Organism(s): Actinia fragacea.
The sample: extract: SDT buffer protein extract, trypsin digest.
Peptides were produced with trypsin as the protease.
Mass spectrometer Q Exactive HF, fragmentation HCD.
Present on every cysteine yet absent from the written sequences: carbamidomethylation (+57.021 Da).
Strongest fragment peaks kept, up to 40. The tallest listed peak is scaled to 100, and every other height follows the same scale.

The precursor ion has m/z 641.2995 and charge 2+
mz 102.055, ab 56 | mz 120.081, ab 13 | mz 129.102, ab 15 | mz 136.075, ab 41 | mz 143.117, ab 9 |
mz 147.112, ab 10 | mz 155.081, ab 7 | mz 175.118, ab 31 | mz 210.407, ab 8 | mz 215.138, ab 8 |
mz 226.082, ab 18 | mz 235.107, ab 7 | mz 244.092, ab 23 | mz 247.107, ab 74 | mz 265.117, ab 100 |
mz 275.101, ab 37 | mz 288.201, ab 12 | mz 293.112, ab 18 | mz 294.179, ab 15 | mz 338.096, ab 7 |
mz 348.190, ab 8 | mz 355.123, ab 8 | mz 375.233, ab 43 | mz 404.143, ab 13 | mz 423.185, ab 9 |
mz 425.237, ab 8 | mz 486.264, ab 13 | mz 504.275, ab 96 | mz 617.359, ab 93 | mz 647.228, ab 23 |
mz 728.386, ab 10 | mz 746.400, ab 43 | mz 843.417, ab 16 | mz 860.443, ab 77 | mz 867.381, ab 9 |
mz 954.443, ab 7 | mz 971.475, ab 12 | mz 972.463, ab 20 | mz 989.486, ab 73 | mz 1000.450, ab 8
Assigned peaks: a1 = 102.055, immonium Y = 136.075, y1 = 175.118, internal EN-H2O = 226.082, internal EN = 244.092, a2 = 265.117, b2-H2O = 275.101, y2 = 288.201, b2 = 293.112, y3 = 375.233, b3-H2O = 404.143, y4-H2O = 486.264, y4 = 504.275, y5 = 617.359, b5-H2O = 647.228, y6-H2O = 728.386, y6 = 746.400, y7-NH3 = 843.417, y7 = 860.443, y8-H2O = 971.475, y8-NH3 = 972.463, y8 = 989.486
Rank 1: EYENEIESLR (confident, 99%)
PTMs: none; Molecular formula: C54H84N14O22; Calculated mass: 1280.5885 Da; Share of listed intensity explained: 79%; Cleavages seen: 8 of 9; From protein: GRIP and coiled-coil domain-containing protein 2-like (LOC116301995, A0A6P8IJG5); Protein positions: 861-870; Neutral mass: 1280.584 Da